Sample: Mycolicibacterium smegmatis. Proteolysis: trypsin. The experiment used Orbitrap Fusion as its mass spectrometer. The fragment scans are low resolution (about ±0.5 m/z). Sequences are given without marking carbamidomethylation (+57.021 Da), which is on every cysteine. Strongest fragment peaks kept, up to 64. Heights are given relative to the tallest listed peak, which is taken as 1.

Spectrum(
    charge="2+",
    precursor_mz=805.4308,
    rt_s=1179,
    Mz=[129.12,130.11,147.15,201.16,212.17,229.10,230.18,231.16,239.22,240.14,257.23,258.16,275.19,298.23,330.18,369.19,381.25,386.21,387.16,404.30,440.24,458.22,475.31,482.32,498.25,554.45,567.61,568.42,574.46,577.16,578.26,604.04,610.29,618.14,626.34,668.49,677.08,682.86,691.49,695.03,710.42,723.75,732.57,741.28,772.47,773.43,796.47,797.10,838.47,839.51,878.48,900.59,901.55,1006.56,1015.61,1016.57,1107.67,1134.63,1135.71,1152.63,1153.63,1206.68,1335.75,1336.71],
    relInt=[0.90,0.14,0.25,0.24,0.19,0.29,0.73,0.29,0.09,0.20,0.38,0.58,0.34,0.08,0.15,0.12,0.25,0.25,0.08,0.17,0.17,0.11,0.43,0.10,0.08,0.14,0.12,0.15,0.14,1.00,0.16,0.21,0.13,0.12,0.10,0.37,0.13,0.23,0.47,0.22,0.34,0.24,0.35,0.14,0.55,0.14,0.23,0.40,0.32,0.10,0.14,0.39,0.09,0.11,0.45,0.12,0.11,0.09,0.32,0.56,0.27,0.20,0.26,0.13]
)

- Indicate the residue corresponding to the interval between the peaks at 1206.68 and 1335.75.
  Subtraction gives 129.07, which matches the residue mass of glutamate (E) (129.04).

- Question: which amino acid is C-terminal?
  The residue is lysine (K).

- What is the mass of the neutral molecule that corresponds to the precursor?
  1608.847 Da, found by subtracting 1.00728 from the m/z and multiplying the difference by 2.

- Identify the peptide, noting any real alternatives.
  - VETKHDKPTVAEQK - 99%

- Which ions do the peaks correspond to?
  - 129.12: y1-H2O
- 147.15: y1
- 201.16: a2
- 212.17: b2-NH3
- 229.10: b2
- 257.23: y2-H2O
- 258.16: y2-NH3
- 275.19: y2
- 330.18: b3
- 386.21: y3-H2O
- 404.30: y3
- 440.24: b4-H2O
- 458.22: b4 or y4-NH3
- 475.31: y4
- 574.46: y5
- 577.16: y10^2+
- 604.04: b11^2+
- 668.49: b12^2+
- 691.49: y12^2+
- 710.42: b6
- 732.57: b13^2+
- 772.47: y7
- 773.43: y7 13C
- 796.47: precursor-H2O^2+
- 838.47: b7
- 839.51: b7 13C
- 900.59: y8
- 901.55: y8 13C
- 1015.61: y9
- 1016.57: y9 13C
- 1107.67: a10
- 1134.63: y10-H2O
- 1135.71: b10
- 1152.63: y10
- 1153.63: y10 13C
- 1206.68: b11
- 1335.75: b12
- 1336.71: b12 13C

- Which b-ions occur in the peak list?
  b2, b3, b6, b7, b10, b11, b12 and b13.

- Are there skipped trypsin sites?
  Uncut after K4; total 1.

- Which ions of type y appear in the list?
  y1, y2, y3, y4, y5, y7, y8, y9, y10 and y12.

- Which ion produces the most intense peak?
  Assignment for m/z 577.16: y10^2+, i.e. the last 10 residues (HDKPTVAEQK), charge 2+.